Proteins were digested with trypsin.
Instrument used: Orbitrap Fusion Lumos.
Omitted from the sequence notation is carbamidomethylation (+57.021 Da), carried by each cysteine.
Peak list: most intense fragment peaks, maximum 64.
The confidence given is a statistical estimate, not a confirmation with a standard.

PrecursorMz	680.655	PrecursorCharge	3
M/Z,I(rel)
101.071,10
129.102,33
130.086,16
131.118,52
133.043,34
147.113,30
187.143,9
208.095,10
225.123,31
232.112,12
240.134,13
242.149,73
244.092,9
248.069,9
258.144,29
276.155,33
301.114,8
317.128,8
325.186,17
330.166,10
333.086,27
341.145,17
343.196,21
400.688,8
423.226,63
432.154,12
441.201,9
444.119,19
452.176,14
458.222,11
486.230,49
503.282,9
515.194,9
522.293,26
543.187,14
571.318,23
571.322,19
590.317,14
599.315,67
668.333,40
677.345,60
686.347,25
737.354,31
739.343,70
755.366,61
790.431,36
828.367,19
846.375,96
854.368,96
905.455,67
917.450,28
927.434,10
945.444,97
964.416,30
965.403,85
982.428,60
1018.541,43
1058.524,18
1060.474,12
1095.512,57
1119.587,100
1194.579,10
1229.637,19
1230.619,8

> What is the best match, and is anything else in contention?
{"KEGGGGISCVLQDGCVFEK": "almost certain"}

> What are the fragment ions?
945.444 b10+ | 846.375 b9+ | 854.368 y7+ | 965.403 y8-NH3+ | 242.149 int LQ | 739.343 y6+ | 599.315 b7+ | 423.226 y3+ | 982.428 y8+ | 1095.512 y9+ | 486.230 b6+ | 668.333 b8-H2O+ | 133.043 imm C(cam) | 129.102 y1-H2O+ | 276.155 y2+ | 964.416 y8-H2O+ | 147.113 y1+ | 258.144 b2+ | 917.450 a10+ | 333.086 int DGC | 522.293 y4+ | 686.347 b8+ | 571.318 a7+ | 828.367 b9-H2O+ | 1058.524 b11+ | 130.086 y1-NH3+ | 240.134 b2-H2O+ | 432.154 int DGCV | 101.071 imm Q | 927.434 b10-H2O+ | 1194.579 y10+ | 244.092 int QD | 248.069 int SC | 301.114 int QDG | 317.128 int GCV

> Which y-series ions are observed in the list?
y1, y2, y3, y4, y6, y7, y8, y9 and y10.

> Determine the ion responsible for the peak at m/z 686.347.
The peak at m/z 686.347 comes from b8+, that is, the first 8 residues (KEGGGGIS), charge 1+.

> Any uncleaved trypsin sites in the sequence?
1, on the C-terminal side of K1.

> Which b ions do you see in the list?
b2, b6, b7, b8, b9, b10 and b11.